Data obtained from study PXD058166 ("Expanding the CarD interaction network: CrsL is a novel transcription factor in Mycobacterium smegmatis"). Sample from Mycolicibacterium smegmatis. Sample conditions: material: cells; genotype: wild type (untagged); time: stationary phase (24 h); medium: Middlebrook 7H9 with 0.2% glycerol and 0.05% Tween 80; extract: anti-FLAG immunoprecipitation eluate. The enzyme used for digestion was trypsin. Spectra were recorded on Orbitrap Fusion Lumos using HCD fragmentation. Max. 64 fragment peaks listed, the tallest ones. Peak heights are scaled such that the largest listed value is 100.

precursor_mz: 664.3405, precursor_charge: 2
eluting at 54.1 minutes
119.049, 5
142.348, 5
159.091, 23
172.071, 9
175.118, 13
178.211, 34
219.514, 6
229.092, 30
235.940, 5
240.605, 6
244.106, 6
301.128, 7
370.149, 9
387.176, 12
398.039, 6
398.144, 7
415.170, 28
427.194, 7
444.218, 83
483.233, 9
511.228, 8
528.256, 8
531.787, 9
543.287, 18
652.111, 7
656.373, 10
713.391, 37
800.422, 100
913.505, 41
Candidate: NGGWLSGLVPGDR
Conf.: almost certain
Competing matches: none
Formula: C58H90N18O18
Precursor error: -1.2 ppm
Matched intensity: 82%
Order not fixed by the main ion series: N1-G2, P10-D12
Interpreted peaks: 175.118 is y1 | 444.218 is y4 | 543.287 is y5 | 656.373 is y6 | 713.391 is y7 | 800.422 is y8 | 913.505 is y9 | 172.071 is b2 | 229.092 is b3 | 415.170 is b4 | 528.256 is b5 | 427.194 is y4-NH3 | 398.144 is b4-NH3 | 511.228 is b5-NH3 | 387.176 is a4 | 244.106 is internal GW | 301.128 is internal GGW | 159.091 is Imm-W